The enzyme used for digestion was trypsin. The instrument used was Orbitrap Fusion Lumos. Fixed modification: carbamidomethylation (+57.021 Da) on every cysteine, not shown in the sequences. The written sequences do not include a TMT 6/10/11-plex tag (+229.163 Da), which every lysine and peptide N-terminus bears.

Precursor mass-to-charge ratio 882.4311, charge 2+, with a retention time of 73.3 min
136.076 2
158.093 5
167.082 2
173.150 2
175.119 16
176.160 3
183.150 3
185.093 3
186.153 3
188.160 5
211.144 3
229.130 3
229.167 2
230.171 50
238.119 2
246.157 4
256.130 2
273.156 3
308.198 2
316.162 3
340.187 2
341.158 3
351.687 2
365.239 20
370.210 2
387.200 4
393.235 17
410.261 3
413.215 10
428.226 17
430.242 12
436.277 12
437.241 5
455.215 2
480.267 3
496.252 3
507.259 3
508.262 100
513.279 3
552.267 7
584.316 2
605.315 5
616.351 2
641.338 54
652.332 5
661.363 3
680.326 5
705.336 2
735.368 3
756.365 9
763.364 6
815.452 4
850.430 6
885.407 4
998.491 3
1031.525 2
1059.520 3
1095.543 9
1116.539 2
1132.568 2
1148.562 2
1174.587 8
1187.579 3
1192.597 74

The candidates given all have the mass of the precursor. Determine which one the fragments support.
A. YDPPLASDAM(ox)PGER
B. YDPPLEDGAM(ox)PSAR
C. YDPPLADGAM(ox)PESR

YDPPLEDGAM(ox)PSAR, choice B.

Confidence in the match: 99%
Peak assignments: 175.119 (y1 +R) | 246.157 (y2 +A) | 430.242 (y4 +PS) | 705.336 (y7 +GAM(ox)) | 393.235 (b1 +Y) | 508.262 (b2 +D) | 605.315 (b3 +P) | 815.452 (b5 +PL) | 1059.520 (b7 +ED) | 1116.539 (b8 +G) | 1187.579 (b9 +A) | 158.093 (y1-NH3) | 229.130 (y2-NH3) | 316.162 (y3-NH3) | 413.215 (y4-NH3) | 513.279 (y5-CH4SO) | 584.316 (y6-CH4SO) | 641.338 (y7-CH4SO) | 756.365 (y8-CH4SO) | 885.407 (y9-CH4SO) | 998.491 (y10-CH4SO) | 1095.543 (y11-CH4SO) | 1192.597 (y12-CH4SO) | 365.239 (a1) | 480.267 (a2) | 1031.525 (a7) | 850.430 (prec-CH4SO++) | 238.119 (internal PSA-H2O) | 256.130 (internal PSA) | 308.198 (internal PPL) | 340.187 (internal PLE) | 437.241 (internal PPLE) | 455.215 (internal PLED) | 552.267 (internal PPLED) | 136.076 (Y immonium) | 230.171 (whole tag)